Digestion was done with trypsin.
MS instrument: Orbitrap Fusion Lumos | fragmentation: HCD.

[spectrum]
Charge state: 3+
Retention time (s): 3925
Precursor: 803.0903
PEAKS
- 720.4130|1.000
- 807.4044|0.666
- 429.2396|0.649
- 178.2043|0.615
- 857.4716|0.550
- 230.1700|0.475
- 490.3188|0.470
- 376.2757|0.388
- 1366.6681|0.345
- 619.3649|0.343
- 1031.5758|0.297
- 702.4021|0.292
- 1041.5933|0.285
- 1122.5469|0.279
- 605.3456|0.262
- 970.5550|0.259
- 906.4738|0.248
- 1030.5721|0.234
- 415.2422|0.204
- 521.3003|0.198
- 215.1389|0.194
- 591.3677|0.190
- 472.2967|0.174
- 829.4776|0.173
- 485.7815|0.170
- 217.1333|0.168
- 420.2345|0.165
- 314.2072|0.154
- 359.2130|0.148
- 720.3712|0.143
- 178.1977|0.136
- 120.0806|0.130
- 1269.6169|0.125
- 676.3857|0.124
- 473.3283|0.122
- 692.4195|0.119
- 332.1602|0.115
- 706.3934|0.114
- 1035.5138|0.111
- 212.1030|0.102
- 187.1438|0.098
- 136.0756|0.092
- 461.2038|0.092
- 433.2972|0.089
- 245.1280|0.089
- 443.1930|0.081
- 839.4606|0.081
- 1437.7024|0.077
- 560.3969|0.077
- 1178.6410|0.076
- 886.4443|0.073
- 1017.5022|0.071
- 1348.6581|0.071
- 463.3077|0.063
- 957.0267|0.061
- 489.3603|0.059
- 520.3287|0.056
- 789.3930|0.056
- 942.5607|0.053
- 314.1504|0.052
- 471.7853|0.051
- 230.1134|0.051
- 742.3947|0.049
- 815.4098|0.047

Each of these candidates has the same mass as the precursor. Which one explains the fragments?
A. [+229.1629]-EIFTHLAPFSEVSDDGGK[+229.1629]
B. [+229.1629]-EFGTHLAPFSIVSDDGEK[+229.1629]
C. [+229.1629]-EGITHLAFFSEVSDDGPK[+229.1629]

Candidate A. Matched b and y fragment ions: 22 for A, 2 for B and 3 for C.

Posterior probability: 99%
Peak identities: 120.08 = imm(F) | 217.13 = internal-PF-CO | 230.17 = tag ion | 245.13 = internal-PF | 314.15 = internal-PFS-H2O | 332.16 = internal-PFS | 359.21 = b1 | 376.28 = y1 | 420.23 = b5-H2O^2 | 429.24 = b5^2 | 433.30 = y2 | 461.20 = internal-PFSE | 472.30 = b2 | 485.78 = b6^2 | 490.32 = y3 | 521.30 = b7^2 | 591.37 = a3 | 605.35 = y4 | 619.36 = b3 | 692.42 = a4 | 702.40 = b4-H2O | 720.37 = y5 | 720.41 = b4 | 742.39 = b11-H2O^2 | 789.39 = y6-H2O | 807.40 = y6 | 829.48 = a5 | 839.46 = b5-H2O | 857.47 = b5 | 886.44 = y15-NH3^2 | 906.47 = y7 | 942.56 = a6 | 970.56 = b6 | 1017.50 = y8-H2O | 1035.51 = y8 | 1041.59 = b7 | 1122.55 = y9 | 1269.62 = y10 | 1348.66 = y11-H2O | 1366.67 = y11 | 1437.70 = y12